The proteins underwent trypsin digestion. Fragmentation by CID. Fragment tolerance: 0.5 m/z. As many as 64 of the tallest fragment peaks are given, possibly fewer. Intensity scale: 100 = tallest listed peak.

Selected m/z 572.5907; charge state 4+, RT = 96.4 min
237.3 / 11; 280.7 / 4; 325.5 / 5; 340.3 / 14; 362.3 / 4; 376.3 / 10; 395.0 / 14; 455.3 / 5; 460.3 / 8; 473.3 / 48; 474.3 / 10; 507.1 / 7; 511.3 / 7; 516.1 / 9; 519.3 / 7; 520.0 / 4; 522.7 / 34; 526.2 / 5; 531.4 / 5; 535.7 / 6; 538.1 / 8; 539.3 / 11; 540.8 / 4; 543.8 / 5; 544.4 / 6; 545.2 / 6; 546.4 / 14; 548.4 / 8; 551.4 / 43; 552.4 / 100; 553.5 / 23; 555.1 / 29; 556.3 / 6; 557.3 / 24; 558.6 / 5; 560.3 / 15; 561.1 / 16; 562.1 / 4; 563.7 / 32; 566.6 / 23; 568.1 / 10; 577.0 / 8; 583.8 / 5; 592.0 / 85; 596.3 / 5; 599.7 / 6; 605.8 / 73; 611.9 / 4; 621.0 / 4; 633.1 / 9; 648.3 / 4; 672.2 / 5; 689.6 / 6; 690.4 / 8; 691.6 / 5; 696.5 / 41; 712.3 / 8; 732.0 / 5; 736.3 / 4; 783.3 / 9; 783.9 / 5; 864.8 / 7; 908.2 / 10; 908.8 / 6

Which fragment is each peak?
237.3 → y2 2+
376.3 → y1
473.3 → y2
474.3 → y2 13C
539.3 → b3-NH3 or y10-H2O 3+
560.3 → y3
568.1 → precursor-H2O 4+
592.0 → b7 2+
690.4 → b9 2+
712.3 → b5
732.0 → y8 2+
783.3 → b10 2+
908.2 → b12 2+

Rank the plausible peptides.
(tmt)-NPDVGLK(tmt)PVWYSPK(tmt)
Estimated probability: 0.99

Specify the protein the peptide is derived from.
Bifunctional glutamate/proline--tRNA ligase (Eprs1, Q8CGC7), residues 536 to 549.

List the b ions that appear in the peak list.
b5, b7, b9, b10 and b12.